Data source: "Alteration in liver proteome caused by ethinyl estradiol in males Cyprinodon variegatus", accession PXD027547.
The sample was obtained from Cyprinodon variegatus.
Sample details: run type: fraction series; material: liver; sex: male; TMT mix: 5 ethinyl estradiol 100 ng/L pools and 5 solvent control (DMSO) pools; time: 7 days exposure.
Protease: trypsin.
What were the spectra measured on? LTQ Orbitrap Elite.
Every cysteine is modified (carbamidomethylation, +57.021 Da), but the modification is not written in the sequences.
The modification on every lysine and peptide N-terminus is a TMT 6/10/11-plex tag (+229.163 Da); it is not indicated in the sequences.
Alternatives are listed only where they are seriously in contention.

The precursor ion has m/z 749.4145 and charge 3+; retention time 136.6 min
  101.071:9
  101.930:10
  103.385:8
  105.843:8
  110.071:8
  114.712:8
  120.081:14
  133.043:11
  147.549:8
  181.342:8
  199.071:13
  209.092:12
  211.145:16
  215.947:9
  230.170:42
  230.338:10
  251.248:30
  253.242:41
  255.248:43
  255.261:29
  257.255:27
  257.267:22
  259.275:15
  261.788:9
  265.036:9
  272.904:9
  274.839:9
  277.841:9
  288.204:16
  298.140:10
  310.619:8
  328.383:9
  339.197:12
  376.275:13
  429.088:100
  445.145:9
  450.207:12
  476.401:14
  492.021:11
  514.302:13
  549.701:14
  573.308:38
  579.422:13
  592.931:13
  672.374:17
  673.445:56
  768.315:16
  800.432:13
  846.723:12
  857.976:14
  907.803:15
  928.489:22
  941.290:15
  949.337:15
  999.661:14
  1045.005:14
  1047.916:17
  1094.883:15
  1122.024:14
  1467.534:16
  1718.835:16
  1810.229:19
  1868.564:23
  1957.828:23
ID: VEDVQQPICFQPLSK
Estimated confidence: probable, 90%
Modifications: only the fixed ones; Formula: C95[13C]8H166N22[15N]2O29S; Calculated mass: 2245.2182 Da; Precursor error: +1.5 ppm; Intensity explained: 21%; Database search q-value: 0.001; Protein's organism: Cyprinodon variegatus; Residues whose order the peaks leave open: V1-D3, P7-Q11, P12-S14
Ions assigned: y1+ 376.28, y4+ 673.45, b3+ 573.31, b4+ 672.37, b5+ 800.43, b6+ 928.49, imm(Q) 101.07, imm(F) 120.08, imm(C(cam)) 133.04, intact tag 230.17